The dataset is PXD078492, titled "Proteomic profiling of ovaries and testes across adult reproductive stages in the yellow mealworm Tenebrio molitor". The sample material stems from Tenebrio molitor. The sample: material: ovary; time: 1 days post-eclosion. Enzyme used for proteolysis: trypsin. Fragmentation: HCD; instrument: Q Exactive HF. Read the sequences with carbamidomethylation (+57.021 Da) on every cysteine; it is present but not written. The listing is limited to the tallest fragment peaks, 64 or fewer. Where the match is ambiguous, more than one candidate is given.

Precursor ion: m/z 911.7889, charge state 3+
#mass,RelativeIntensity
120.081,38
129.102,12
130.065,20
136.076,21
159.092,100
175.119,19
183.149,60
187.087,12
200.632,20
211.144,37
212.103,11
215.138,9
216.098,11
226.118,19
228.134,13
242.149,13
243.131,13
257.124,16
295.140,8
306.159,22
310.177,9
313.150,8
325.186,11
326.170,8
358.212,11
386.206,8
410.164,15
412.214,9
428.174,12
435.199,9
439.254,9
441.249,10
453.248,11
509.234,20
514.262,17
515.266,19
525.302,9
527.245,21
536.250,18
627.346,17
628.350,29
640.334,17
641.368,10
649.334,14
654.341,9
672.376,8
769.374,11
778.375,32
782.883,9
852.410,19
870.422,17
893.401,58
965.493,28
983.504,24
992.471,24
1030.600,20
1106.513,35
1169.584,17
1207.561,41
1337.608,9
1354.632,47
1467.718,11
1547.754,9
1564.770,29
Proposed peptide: DPNTVIETLWPIFTNVDELTEMR - 99%
Calculated monoisotopic mass: 2732.3367 Da
Matched intensity: 72%
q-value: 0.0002
Observed mass: 2732.345 Da
Residues the ladder does not order: D1-T4
What each peak is:
120.08  immonium F
159.09  immonium W
175.12  y1
183.15  int. PI-CO
211.14  int. PI
212.10  int. PN
215.14  int. TL
216.10  int. NT
295.14  int. PNT-H2O
306.16  y2
313.15  int. PNT
358.21  int. PIF
410.16  b4-H2O
428.17  b4
435.20  y3
509.23  b5-H2O
525.30  int. PNTVI
527.25  b5
536.25  y4
640.33  b6
649.33  y5
654.34  int. PNTVIE
672.38  int. PIFTNV
769.37  b7
778.38  y6
782.88  y13(2+)
852.41  b8-H2O
870.42  b8
893.40  y7
965.49  b9-H2O
983.50  b9
992.47  y8
1106.51  y9
1169.58  b10
1207.56  y10
1337.61  y11-NH3
1354.63  y11
1467.72  y12
1547.75  y13-NH3
1564.77  y13